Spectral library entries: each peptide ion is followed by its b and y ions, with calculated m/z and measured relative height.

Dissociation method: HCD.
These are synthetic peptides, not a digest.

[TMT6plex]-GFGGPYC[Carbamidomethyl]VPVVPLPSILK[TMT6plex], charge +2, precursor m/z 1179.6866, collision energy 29
287.192 2 b1+
376.276 25 y1+
434.260 7 b2+
489.360 16 y2+
491.282 6 b3+
548.303 10 b4+
602.444 5 y3+
645.356 1 b5+
689.476 2 y4+
786.529 51 y5+
808.419 11 b6+
899.613 3 y6+
906.039 1 y14++
968.450 37 b7+
996.665 98 y7+
1067.518 100 b8+
1095.734 19 y8+
1164.571 2 b9+
1194.802 4 y9+
1263.639 25 b10+
1291.855 97 y10+
1362.708 73 b11+
1390.923 10 y11+
1459.760 1 b12+
1550.954 6 y12+
1572.845 21 b13+
1714.017 1 y13+
1756.929 2 b15+
1811.070 3 y14+
1868.092 2 y15+
1870.013 3 b16+
1925.113 3 y16+
1983.098 4 b17+

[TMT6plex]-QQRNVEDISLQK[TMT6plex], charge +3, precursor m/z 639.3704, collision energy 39
252.671 1 y2++
309.213 1 y3++
321.698 8 b3++
358.229 6 b1+
376.276 28 y1+
378.719 8 b4++
428.254 3 b5++
486.287 4 b2+
492.775 12 b6++
504.334 29 y2+
550.288 100 b7++
606.830 9 b8++
617.418 14 y3+
650.346 15 b9++
704.450 22 y4+
706.888 3 b10++
715.912 2 y10++
756.431 1 b4+
770.918 4 b11++
779.941 4 y11++
817.534 16 y5+
932.561 4 y6+
984.542 1 b6+
1061.604 2 y7+
1099.569 8 b7+
1212.653 1 b8+
1299.685 2 b9+
1412.770 1 b10+

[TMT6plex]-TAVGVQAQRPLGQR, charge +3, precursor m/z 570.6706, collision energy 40
175.119 47 y1+
285.672 5 y5++
303.178 3 y2+
331.218 15 b1+
360.199 11 y3+
363.722 3 y6++
402.255 33 b2+
463.270 4 y8++
473.283 4 y4+
501.323 24 b3+
527.299 3 y9++
558.345 100 b4+
570.336 77 y5+
570.838 12 b9++
576.833 2 y10++
605.344 10 y11++
619.364 2 b10++
654.878 9 y12++
657.413 42 b5+
675.906 3 b11++
690.397 18 y13++
704.417 7 b12++
768.446 17 b13++
785.472 16 b6+
856.509 6 b7+
925.533 2 y8+
984.568 4 b8+
1053.591 5 y9+
1152.660 2 y10+
1209.681 2 y11+

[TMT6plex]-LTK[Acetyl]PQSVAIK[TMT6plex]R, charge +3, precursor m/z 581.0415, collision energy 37
175.119 53 y1+
266.692 3 y2++
307.707 13 b3++
323.234 4 y3++
343.254 38 b1+
356.234 4 b4++
358.753 9 y4++
408.287 5 y5++
420.263 8 b5++
444.302 19 b2+
451.803 6 y6++
463.779 15 b6++
515.832 4 y7++
532.377 5 y2+
548.832 1 b8++
564.359 79 y8++
614.407 100 b3+
645.461 5 y3+
649.411 22 y9++
699.935 47 y10++
711.460 1 b4+
716.498 11 y4+
784.003 26 b10++
815.566 6 y5+
839.519 5 b5+
902.598 10 y6+
926.551 6 b6+
1025.619 3 b7+
1030.657 4 y7+
1096.656 4 b8+
1127.710 33 y8+
1209.740 1 b9+

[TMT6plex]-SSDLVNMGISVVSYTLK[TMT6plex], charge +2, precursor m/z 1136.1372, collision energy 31
376.276 84 y1+
489.360 33 y2+
519.261 100 b3+
590.407 50 y3+
632.345 64 b4+
731.414 66 b5+
753.471 22 y4+
840.503 64 y5+
845.457 53 b6+
939.571 31 y6+
976.497 39 b7+
1033.519 28 b8+
1038.640 16 y7+
1125.672 58 y8+
1146.603 34 b9+
1295.777 45 y10+
1426.818 16 y11+
1431.771 17 b12+
1540.861 22 y12+

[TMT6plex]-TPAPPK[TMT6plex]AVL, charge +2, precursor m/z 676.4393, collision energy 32
231.170 1 y2+
331.218 100 b1+
427.289 22 y6++
499.308 19 b3+
511.334 7 y8++
525.839 9 b6++
561.358 19 b7++
610.892 35 b8++
659.465 1 y4+
756.518 4 y5+
853.571 28 y6+
924.608 2 y7+
1021.661 38 y8+

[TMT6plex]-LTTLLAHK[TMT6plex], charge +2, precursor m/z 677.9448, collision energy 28
343.254 71 b1+
376.276 100 y1+
444.302 31 b2+
456.297 13 y6++
506.821 9 y7++
513.335 96 y2+
545.350 29 b3+
584.372 88 y3+
658.434 67 b4+
697.456 64 y4+
771.518 74 b5+
810.540 28 y5+
842.555 77 b6+
911.588 21 y6+
979.614 32 b7+
1012.635 56 y7+

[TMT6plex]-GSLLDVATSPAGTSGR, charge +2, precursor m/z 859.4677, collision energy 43
175.119 27 y1+
232.140 4 y2+
287.192 19 b1+
319.172 3 y3+
374.224 43 b2+
417.209 3 y9++
420.220 3 y4+
477.242 9 y5+
487.308 37 b3+
548.279 4 y6+
600.392 15 b4+
645.331 21 y7+
715.419 100 b5+
732.363 10 y8+
814.487 18 b6+
833.411 6 y9+
885.524 16 b7+
904.448 12 y10+
986.572 5 b8+
1003.517 39 y11+
1073.604 3 b9+
1118.544 10 y12+
1231.628 8 y13+
1344.712 3 y14+
1543.817 4 b15+

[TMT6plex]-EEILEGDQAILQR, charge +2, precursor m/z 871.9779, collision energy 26
488.255 67 b2+
601.339 33 b3+
714.424 33 b4+
728.441 100 y6+
843.468 67 y7+
900.490 67 y8+
1015.515 100 b7+
1029.532 33 y9+
1142.616 33 y10+

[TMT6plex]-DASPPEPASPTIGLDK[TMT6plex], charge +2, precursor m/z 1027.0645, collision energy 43
345.197 98 b1+
376.276 100 y1+
416.234 73 b2+
491.303 22 y2+
503.266 82 b3+
600.319 8 b4+
604.387 10 y3+
614.361 1 y10++
661.408 39 y4+
697.372 2 b5+
774.492 11 y5+
775.935 3 y13++
826.414 14 b6+
875.540 4 y6+
923.467 1 b7+
972.593 21 y7+
994.504 2 b8+
1059.625 7 y8+
1081.536 2 b9+
1130.662 2 y9+
1227.715 10 y10+
1453.810 2 y12+
1550.863 1 y13+

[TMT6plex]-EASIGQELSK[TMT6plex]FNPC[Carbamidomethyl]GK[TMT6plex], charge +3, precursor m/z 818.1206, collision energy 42
297.168 1 y3++
345.694 4 y4++
359.213 90 b1+
376.276 27 y1+
430.250 53 b2+
433.297 46 y2+
517.282 85 b3+
593.328 23 y3+
630.366 25 b4+
654.879 2 y7++
687.387 22 b5+
690.381 100 y4+
698.395 3 y8++
751.435 10 b10++
754.937 4 y9++
804.424 21 y5+
815.446 20 b6+
824.969 3 b11++
881.991 9 b12++
911.998 2 y12++
944.489 24 b7+
951.492 12 y6+
1057.573 9 b8+
1144.605 7 b9+
1308.750 1 y7+
1395.782 1 y8+

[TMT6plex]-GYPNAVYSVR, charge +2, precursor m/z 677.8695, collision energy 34
175.119 99 y1+
274.187 11 y2+
287.192 63 b1+
361.219 11 y3+
450.255 100 b2+
453.246 4 y8++
524.283 11 y4+
547.308 1 b3+
623.351 9 y5+
661.351 30 b4+
694.388 10 y6+
732.388 72 b5+
808.431 7 y7+
831.456 61 b6+
905.484 95 y8+
994.520 20 b7+
1068.547 12 y9+
1081.552 20 b8+
1180.620 16 b9+

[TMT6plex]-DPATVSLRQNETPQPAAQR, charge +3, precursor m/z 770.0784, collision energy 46
175.119 45 y1+
303.178 7 y2+
345.197 100 b1+
374.215 7 y3+
442.250 7 b2+
445.252 3 y4+
513.287 23 b3+
535.314 2 b8++
542.305 35 y5+
614.335 30 b4+
656.365 6 b10++
670.363 4 y6+
698.358 2 y12++
713.403 14 b5+
720.886 15 b11++
767.416 30 y7+
771.410 7 b12++
800.435 15 b6+
868.464 10 y8+
883.965 6 b14++
913.519 4 b7+
982.519 7 y18++
997.506 4 y9+
1111.549 4 y10+
1239.608 3 y11+
1395.709 4 y12+

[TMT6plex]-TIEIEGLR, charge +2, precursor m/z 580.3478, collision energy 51
175.119 96 y1+
288.203 4 y2+
331.218 66 b1+
345.224 36 y3+
444.302 45 b2+
474.267 5 y4+
573.345 100 b3+
587.351 12 y5+
686.429 13 b4+
716.394 4 y6+
815.471 5 b5+
829.478 3 y7+
872.493 1 b6+